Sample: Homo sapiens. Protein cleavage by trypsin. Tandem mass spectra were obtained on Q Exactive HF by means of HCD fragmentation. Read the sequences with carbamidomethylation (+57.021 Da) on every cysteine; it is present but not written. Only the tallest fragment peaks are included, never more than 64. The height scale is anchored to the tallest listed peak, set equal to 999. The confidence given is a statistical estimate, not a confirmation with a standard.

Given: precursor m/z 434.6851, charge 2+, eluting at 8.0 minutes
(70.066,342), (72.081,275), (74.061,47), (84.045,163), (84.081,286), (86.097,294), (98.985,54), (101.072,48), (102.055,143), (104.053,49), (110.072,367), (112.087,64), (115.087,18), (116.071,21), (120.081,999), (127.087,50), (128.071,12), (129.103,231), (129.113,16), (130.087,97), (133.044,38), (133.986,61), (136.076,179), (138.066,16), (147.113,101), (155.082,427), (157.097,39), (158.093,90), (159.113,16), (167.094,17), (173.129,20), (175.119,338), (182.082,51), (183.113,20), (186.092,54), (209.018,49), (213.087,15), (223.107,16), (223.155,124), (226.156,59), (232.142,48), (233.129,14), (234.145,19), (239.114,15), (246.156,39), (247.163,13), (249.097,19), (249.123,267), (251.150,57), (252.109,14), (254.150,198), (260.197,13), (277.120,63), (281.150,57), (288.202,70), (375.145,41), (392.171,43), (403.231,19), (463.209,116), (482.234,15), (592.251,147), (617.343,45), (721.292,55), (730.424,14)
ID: FEEACGR
P(correct): 99%
Chemical formula: C35H53N11O13S
Monoisotopic mass: 867.3545 Da
Bond coverage: 6 of 6
Protein match: RalA-binding protein 1 (RALBP1, Q15311)
Ion assignments: 175.119 is y1 | 232.142 is y2 | 392.171 is y3 | 463.209 is y4 | 592.251 is y5 | 721.292 is y6 | 277.120 is b2 | 158.093 is y1-NH3 | 375.145 is y3-NH3 | 249.123 is a2 | 84.045 is imm(E-H2O) | 102.055 is imm(E) | 112.087 is imm(R-NH3) | 120.081 is imm(F) | 129.113 is imm(R) | 133.044 is imm(C(cam))